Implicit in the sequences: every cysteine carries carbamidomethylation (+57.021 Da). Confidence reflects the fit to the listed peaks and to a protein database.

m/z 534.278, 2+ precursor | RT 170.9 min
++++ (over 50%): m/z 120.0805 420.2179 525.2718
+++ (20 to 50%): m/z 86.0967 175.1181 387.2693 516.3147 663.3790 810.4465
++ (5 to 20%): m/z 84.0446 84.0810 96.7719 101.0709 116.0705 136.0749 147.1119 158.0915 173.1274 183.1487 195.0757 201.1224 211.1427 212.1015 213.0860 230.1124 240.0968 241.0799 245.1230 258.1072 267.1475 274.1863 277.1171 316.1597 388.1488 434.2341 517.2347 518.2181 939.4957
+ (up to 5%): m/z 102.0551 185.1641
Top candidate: QEFFELVR
Assignment confidence: confident, 99%
Other contenders: none close
Mods: none | Share of listed intensity explained: 68% | Bonds covered: 7 of 7 | Observed mass: 1066.541 Da | Order taken from the database: none
Fragment assignments: 120.0805 is Imm-F, 525.2718 is prec-H2O++, 175.1181 is y1+, 810.4465 is y6+, 86.0967 is Imm-L/I, 516.3147 is y4+, 663.3790 is y5+, 387.2693 is y3+, 240.0968 is b2-H2O+, 84.0446 is Imm-E-H2O, 274.1863 is y2+, 230.1124 is a2+, 101.0709 is a1+, 258.1072 is b2+, 388.1488 is b3-NH3+, 241.0799 is b2-NH3+, 277.1171 is int. EF, 158.0915 is y1-NH3+, 939.4957 is y7+, 102.0551 is Imm-E

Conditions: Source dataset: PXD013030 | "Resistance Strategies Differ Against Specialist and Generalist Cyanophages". The digest was prepared with trypsin. The fragmentation method was HCD, and the measurements were made on Q Exactive.